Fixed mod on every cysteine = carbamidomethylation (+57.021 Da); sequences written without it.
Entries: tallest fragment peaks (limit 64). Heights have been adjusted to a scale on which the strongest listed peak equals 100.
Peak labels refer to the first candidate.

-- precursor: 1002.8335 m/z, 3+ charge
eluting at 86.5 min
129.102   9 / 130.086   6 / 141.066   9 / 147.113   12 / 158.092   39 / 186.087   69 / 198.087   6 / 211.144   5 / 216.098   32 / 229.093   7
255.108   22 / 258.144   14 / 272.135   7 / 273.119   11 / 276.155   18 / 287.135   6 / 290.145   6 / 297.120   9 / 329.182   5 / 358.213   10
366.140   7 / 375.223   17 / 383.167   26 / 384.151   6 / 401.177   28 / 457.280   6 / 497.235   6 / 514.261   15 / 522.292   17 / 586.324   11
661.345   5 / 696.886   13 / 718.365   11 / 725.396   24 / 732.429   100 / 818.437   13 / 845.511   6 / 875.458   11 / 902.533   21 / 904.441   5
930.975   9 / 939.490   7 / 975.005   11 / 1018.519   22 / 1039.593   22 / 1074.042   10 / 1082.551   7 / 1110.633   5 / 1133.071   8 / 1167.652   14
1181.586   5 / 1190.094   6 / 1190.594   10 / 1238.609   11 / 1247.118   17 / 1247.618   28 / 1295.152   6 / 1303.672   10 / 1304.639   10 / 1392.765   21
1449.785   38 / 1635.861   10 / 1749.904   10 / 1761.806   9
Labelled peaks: 129.102 [y1-H2O] | 130.086 [y1-NH3] | 147.113 [y1] | 158.092 [a2] | 186.087 [b2] | 198.087 [internal SQ-H2O] | 211.144 [internal IP] | 216.098 [internal SQ] | 229.093 [internal NN] | 255.108 [b3-H2O] | 258.144 [y2-H2O] | 273.119 [b3] | 276.155 [y2] | 287.135 [internal ASQ] | 329.182 [internal SQI] | 358.213 [internal PLF] | 375.223 [y3] | 383.167 [b4-H2O] | 384.151 [b4-NH3] | 401.177 [b4] | 457.280 [internal PLFV] | 497.235 [b5-NH3] | 514.261 [b5] | 522.292 [y4] | 586.324 [internal PLFVE] | 696.886 [y13++] | 725.396 [y14++] | 732.429 [y6] | 818.437 [y15++] | 845.511 [y7] | 875.458 [y16++] | 902.533 [y8] | 930.975 [y17-NH3++] | 939.490 [y17++] | 975.005 [y18++] | 1018.519 [y19++] | 1039.593 [y9] | 1074.042 [y20-NH3++] | 1082.551 [y20++] | 1110.633 [y10] | 1133.071 [y21++] | 1167.652 [y11] | 1181.586 [y22-NH3++] | 1190.094 [y22++] | 1190.594 [y22++ 13C] | 1238.609 [y23-NH3++] | 1247.118 [y23++] | 1247.618 [y23++ 13C] | 1295.152 [y24-NH3++] | 1392.765 [y13] | 1449.785 [y14] | 1635.861 [y15] | 1749.904 [y16]
Rank 1: NASQINNTQSAQNWGPQGAHGIPLFVEK (0.99)
Mods: none
Formula: C131H200N40O42
Monoisotopic mass: 3005.4744 Da
Error: +1.4 ppm
Matched intensity: 91%
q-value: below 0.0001
Protein match: Rho GTPase-activating protein 190 isoform X1 (LOC113498072, A0A7E5VZJ4)
Taxon: Trichoplusia ni
Measured neutral mass: 3005.479 Da

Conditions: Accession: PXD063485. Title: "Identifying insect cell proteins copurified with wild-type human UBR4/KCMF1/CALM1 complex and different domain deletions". The biological material was derived from Trichoplusia ni. Experimental condition: strain: High Five cells; material: purified recombinant human UBR4/KCMF1/CALM1 complex with copurified insect proteins; extract: HisTrap affinity and size-exclusion purification. Digestion enzyme: trypsin. Acquisition: HCD on Orbitrap Exploris 480.